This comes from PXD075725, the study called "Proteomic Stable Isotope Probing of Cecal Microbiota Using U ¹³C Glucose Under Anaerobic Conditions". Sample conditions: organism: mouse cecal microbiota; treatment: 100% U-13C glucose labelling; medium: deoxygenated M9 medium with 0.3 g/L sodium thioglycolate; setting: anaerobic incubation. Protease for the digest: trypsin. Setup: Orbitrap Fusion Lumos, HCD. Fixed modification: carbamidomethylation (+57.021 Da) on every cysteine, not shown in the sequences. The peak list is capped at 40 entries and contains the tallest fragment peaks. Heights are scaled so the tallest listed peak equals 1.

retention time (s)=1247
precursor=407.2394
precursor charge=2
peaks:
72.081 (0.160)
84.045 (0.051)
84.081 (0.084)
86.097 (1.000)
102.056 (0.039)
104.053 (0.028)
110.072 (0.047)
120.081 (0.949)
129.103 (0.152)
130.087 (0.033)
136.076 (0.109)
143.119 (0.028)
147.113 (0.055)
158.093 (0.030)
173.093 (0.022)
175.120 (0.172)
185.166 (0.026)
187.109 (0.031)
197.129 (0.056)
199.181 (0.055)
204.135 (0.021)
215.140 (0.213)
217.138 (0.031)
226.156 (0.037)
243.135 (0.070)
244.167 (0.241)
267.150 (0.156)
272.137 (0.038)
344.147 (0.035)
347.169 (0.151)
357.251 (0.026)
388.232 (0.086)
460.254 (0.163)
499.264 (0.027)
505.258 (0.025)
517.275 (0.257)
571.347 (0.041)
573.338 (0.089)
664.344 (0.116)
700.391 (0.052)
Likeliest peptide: IEDVLPK
Estimated probability: 99%
Alternatives: none close
Modified residues: none
Formula: C37H64N8O12
Calculated monoisotopic mass: 812.4644 Da
Cleavages seen: 5 of 6
Peak annotations: 147.113 = y1, 244.167 = y2, 357.251 = y3, 571.347 = y5, 700.391 = y6, 243.135 = b2, 129.103 = y1-H2O, 130.087 = y1-NH3, 226.156 = y2-H2O, 215.140 = a2, 344.147 = internal EDV, 72.081 = Imm-V, 84.045 = Imm-E-H2O, 84.081 = Imm-K-NH3, 86.097 = Imm-L/I, 102.056 = Imm-E